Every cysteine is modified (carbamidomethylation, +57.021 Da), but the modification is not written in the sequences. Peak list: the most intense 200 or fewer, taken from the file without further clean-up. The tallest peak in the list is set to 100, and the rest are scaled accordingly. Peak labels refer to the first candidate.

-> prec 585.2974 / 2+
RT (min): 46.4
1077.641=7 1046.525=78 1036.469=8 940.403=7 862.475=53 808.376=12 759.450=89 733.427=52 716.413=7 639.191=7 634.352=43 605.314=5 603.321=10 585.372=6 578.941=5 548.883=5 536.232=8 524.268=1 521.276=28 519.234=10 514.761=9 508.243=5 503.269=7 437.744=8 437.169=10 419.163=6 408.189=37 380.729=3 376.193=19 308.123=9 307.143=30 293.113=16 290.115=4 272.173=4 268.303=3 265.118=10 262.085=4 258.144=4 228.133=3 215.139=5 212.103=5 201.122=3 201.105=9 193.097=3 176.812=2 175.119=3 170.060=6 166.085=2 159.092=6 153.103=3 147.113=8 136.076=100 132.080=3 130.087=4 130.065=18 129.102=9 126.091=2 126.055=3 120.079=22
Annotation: y1 = 147.113, y2 = 307.143, y3 = 408.189, y4 = 521.276, y5 = 634.352, y6 = 733.427, y7 = 862.475, b3 = 308.123, b4 = 437.169, b5 = 536.232, y1-18 = 129.102, y1-17 = 130.087, y4-18 = 503.269, y6-17 = 716.413, b3-18 = 290.115, b4-18 = 419.163, a5 = 508.243, LT internal = 215.139, TC internal = 262.085, YE-28 internal = 265.118, YE internal = 293.113, Y immonium = 136.076
Possible peptides:
1. SGYEVILTCK 99%
Modified residues: only the fixed ones
Elemental formula: C51H84N12O17S
Precursor error: +0.4 ppm
Explained intensity: 53%
Cleavages seen: 7 of 9
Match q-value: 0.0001
Source protein: Surface-related antigen SRA (PF3D7_1431400, Q8ILF1)
Taxon: Plasmodium falciparum
Observed mass: 1168.580 Da
Order not shown by the fragments: S1-Y3

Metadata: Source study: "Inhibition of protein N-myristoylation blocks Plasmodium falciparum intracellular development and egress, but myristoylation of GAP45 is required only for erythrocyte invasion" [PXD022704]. The sample derives from Plasmodium falciparum 3D7. Sample conditions: strain: 3D7; material: schizont-stage parasites (saponin-lysed infected erythrocytes); treatment: vehicle (DMSO); time: 11 hours labelling, 34 to 45 hours post-invasion; medium: RPMI 1640 with Albumax II; extract: YnMyr-labelled proteins, neutravidin enriched. The proteins had been digested by trypsin. The peptides were measured on Q Exactive.